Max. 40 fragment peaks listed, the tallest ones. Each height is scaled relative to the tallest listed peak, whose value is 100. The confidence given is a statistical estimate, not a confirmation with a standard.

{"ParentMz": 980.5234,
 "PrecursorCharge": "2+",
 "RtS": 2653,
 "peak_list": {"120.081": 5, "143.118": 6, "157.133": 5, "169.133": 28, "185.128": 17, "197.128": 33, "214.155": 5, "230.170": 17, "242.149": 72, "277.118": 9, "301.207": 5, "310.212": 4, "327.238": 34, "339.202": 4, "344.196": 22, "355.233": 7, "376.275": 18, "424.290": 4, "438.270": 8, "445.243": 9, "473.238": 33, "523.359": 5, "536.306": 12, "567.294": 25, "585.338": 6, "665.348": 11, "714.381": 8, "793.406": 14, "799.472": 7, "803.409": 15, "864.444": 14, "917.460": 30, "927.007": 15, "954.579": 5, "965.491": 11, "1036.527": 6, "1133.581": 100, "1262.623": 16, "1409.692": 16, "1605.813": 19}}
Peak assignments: imm. F 120.081; a2 157.133; internal PV-CO 169.133; b2 185.128; internal PV 197.128; a3 214.155; cleaved tag 230.170; b3 242.149; internal FE 277.118; internal LPV 310.212; a4 327.238; internal AGLP 339.202; internal PVF 344.196; b4 355.233; y1 376.275; internal PVFE 473.238; y2 536.306; y8^2 567.294; y3 665.348; y4 793.406; y12^2 803.409; y5 864.444; y6 965.491; y7 1036.527; y8 1133.581; y9 1262.623; y10 1409.692; y12 1605.813
Proposed sequence: LAGLPVFEPATAQEC[Carbamidomethyl]K[TMT6plex], secure, 99%
PTMs: carbamidomethylation on C15 and a TMT 6/10/11-plex tag on K16 | Molecular formula: C85[13C]4H143N20[15N]O26S | Calculated mass: 1959.0338 Da | Precursor error: -0.8 ppm | Bonds covered: 13 of 15 | From protein: Indolepyruvate oxidoreductase subunit IorA (iorA, A0ABX6NCR0) | Residues: 140-155 | Observed mass: 1959.032 Da

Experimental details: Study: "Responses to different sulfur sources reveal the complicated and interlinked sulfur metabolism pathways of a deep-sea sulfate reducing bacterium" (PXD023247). The sample analysed here came from Oceanidesulfovibrio marinus. Sample details: run type: fraction series; strain: CS1; material: cells. Proteolysis was carried out with trypsin. The instrument was Q Exactive Plus, and the fragmentation method was HCD.